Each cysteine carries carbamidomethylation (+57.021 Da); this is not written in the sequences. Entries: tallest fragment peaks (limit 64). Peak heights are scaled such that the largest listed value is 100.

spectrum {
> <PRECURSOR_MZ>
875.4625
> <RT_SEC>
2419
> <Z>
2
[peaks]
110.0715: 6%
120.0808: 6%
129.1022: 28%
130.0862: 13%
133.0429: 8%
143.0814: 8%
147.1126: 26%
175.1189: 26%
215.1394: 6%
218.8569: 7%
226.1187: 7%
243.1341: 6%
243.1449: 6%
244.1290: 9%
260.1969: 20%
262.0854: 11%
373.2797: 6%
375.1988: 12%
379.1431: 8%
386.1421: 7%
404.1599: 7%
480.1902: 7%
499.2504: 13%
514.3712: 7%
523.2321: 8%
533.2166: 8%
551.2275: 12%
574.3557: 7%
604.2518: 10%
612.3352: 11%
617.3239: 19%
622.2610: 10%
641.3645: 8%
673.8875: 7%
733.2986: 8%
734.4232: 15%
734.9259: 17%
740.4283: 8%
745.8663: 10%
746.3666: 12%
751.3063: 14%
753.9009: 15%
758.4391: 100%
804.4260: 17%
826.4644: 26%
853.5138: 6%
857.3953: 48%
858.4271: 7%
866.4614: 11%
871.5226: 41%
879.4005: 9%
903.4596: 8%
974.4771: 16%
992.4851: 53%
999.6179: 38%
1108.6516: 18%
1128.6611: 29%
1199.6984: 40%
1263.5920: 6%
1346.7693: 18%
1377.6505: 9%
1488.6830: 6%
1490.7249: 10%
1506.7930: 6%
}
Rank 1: AATCFAEKLPSSNLLK, near certain
PTMs: only the fixed ones; Precursor mass error: -1.5 ppm; Bonds covered: 13 of 15; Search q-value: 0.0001; From protein: Starch-binding domain-containing protein 1 (STBD1, O95210); Observed mass: 1748.910 Da; Order taken from the database: P10-S11
Marked peaks: 758.44 is y_7; 992.49 is b_9; 871.52 is y_8; 1199.70 is y_11; 999.62 is y_9; 1128.66 is y_10; 129.10 is y_1-H2O; 147.11 is y_1; 260.20 is y_2; 1346.77 is y_12; 804.43 is y_14++; 974.48 is b_9-H2O; 753.90 is y_13++; 751.31 is b_7; 130.09 is y_1-NH3; 499.25 is internal-PSSNL; 551.23 is b_5; 746.37 is b_14++ iso1; 262.09 is internal-TC; 866.46 is parent-H2O++; 612.34 is internal-PSSNLL; 745.87 is b_14++; 1490.72 is b_14; 604.25 is b_6-H2O; 622.26 is b_6; 1377.65 is b_13; 244.13 is b_3; 879.40 is b_8; 533.22 is b_5-H2O; 523.23 is a_5; 379.14 is internal-CFA; 133.04 is imm(C(cam)); 143.08 is b_2; 733.30 is b_7-H2O; 740.43 is y_7-H2O; 404.16 is b_4; 226.12 is b_3-H2O; 480.19 is internal-ATCF; 673.89 is y_12++; 574.36 is y_5; 1506.79 is y_13; 373.28 is y_3; 120.08 is imm(F); 853.51 is y_8-H2O; 1263.59 is b_12

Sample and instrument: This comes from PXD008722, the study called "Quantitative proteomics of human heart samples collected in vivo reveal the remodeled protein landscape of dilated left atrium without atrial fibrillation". Sample source (organism): Homo sapiens. Recorded for this sample: material: right atrium biopsy; clinical group: mitral valve regurgitation; fraction: 5. The digesting enzyme was trypsin. Note that the data were acquired on Q Exactive with HCD fragmentation.